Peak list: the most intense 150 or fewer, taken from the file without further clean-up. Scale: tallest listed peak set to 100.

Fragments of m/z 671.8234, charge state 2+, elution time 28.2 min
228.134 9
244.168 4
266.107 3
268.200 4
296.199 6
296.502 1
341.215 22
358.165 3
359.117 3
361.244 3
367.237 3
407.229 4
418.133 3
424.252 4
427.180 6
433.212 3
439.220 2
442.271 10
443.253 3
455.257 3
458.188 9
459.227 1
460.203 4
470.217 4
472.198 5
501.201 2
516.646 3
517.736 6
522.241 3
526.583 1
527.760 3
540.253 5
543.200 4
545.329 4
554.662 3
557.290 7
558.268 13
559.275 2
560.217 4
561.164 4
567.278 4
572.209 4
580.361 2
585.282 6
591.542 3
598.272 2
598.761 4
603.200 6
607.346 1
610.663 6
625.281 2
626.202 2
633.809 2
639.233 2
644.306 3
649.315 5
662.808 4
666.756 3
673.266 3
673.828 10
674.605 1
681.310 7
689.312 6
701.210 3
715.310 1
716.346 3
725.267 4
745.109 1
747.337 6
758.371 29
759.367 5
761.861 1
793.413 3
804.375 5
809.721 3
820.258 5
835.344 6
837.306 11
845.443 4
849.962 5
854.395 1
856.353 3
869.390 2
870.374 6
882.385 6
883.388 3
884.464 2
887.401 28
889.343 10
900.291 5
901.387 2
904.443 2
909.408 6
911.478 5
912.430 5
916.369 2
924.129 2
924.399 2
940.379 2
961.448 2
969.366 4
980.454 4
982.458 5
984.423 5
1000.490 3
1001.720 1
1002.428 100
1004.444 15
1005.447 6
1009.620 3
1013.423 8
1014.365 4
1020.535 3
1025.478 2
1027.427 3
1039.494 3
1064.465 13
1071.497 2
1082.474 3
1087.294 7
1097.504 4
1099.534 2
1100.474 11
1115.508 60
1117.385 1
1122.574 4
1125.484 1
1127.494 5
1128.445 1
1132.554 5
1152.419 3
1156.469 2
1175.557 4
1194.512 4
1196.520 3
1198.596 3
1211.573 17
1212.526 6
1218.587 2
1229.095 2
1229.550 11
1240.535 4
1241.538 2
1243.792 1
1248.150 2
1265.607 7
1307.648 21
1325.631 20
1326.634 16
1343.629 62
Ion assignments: 228.13 b2 | 244.17 y2 | 341.22 b3 | 359.12 int DEN | 424.25 y4-H2O | 439.22 b4-NH3 | 442.27 y4 | 472.20 int NIDE | 540.25 y5-NH3 | 557.29 y5 | 558.27 y10 2+ | 567.28 b5-H2O | 585.28 b5 | 644.31 y6 | 662.81 precursor-H2O 2+ | 681.31 b6-H2O | 758.37 y7 | 869.39 y8-H2O | 870.37 y8-NH3 | 887.40 y8 | 901.39 b8 | 984.42 b9-H2O | 1002.43 b9 | 1082.47 b10-NH3 | 1097.50 y10-H2O | 1115.51 y10 | 1196.52 b11 | 1211.57 y11-H2O | 1212.53 y11-NH3 | 1229.55 y11
Top hit: LNIDENSDTPPK
Match confidence: firm, 99%
Formula: C56H91N15O23
Calculated monoisotopic mass: 1341.6412 Da
Precursor error: -6.7 ppm
Share of listed intensity explained: 41%
Backbone bonds with an ion: 11 of 11
Observed mass: 1341.632 Da
Order not shown by the fragments: none

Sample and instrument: Enzyme: trypsin. Data acquired on timsTOF Pro.